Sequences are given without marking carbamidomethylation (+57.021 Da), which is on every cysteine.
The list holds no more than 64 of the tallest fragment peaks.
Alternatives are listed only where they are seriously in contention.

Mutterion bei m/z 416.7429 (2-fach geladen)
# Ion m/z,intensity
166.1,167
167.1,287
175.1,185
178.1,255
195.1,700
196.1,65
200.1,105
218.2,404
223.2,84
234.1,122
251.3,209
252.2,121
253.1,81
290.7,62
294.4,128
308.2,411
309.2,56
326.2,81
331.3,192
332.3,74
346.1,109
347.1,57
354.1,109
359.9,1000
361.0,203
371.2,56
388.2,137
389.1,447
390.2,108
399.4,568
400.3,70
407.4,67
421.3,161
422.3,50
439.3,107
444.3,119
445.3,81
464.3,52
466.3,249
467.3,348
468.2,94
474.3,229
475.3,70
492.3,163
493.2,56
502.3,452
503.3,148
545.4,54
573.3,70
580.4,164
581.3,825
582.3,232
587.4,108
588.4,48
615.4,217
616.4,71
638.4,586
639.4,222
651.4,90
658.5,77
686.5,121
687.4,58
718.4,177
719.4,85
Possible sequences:
1. GHGHILAK (75%)
2. GHGHIIAK (20%)
Neutral mass: 831.471 Da
Ion assignments, assuming the first: a2 = 167.1 | b2 = 195.1 | y2-H2O = 200.1 | y2 = 218.2 | b3-H2O = 234.1 | b3 = 252.2 | b6^2 = 308.2 | y3 = 331.3 | b4-H2O = 371.2 | b4 = 389.1 | b4 M+1 = 390.2 | y4 = 444.3 | a5 = 474.3 | b5 = 502.3 | b5 M+1 = 503.3 | y5 = 581.3 | y5 M+1 = 582.3 | a6 = 587.4 | b6 = 615.4 | b6 M+1 = 616.4 | y6 = 638.4 | y6 M+1 = 639.4 | a7 = 658.5 | b7 = 686.5 | b7 M+1 = 687.4

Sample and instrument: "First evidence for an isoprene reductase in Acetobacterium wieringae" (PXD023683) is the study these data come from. Recorded for this sample: organism: enrichment culture (Acetobacterium wieringae and Comamonas sp.); material: cells; medium: H2/bicarbonate minimal medium; treatment: isoprene; time: 10 days. Digestion was done with trypsin. The fragmentation method was HCD, and the measurements were made on Orbitrap Fusion Lumos. Fragments were measured at unit resolution, so match them within 0.5 m/z.